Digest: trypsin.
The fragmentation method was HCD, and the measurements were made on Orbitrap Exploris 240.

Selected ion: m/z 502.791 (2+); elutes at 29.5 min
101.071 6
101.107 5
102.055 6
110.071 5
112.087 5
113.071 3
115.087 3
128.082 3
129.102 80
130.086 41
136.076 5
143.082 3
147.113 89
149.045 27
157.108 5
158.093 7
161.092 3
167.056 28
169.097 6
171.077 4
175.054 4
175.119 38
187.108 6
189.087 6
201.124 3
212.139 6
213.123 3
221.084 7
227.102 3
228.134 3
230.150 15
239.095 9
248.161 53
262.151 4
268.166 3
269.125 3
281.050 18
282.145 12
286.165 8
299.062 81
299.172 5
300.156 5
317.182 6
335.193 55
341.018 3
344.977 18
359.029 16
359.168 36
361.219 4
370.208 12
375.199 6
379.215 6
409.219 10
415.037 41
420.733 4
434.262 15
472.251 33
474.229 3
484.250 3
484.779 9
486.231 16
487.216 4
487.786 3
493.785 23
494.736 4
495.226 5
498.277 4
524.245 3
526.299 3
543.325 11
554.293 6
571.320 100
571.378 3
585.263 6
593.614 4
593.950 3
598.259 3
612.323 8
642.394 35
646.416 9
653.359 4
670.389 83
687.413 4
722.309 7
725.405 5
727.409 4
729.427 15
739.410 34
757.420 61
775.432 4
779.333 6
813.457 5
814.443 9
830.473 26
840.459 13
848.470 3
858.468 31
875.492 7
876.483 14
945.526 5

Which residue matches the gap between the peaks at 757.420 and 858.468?
Taking the difference yields 101.048, in agreement with threonine (T), residue mass 101.048.

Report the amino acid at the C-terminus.
K (lysine).

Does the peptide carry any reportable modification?
No, none to report.

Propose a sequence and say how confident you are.
RSDIVVSTK
Match confidence: confident

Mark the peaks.
101.107 is Imm-K; 112.087 is Imm-R-NH3; 129.102 is y1-H2O; 130.086 is y1-NH3; 147.113 is y1; 161.092 is int. ST-CO; 169.097 is int. VS-H2O; 171.077 is int. ST-H2O; 187.108 is int. VS; 189.087 is int. ST; 230.150 is y2-H2O; 248.161 is y2; 286.165 is b5^2; 317.182 is y3-H2O; 335.193 is y3; 359.168 is b3; 370.208 is b7-H2O^2; 379.215 is b7^2; 420.733 is b8-H2O^2; 434.262 is y4; 472.251 is b4; 493.785 is precursor-H2O^2; 543.325 is a5; 554.293 is b5-NH3; 571.320 is b5; 642.394 is a6; 646.416 is y6; 653.359 is b6-NH3; 670.389 is b6; 729.427 is a7; 739.410 is b7-H2O; 757.420 is b7; 830.473 is a8; 840.459 is b8-H2O; 848.470 is y8; 858.468 is b8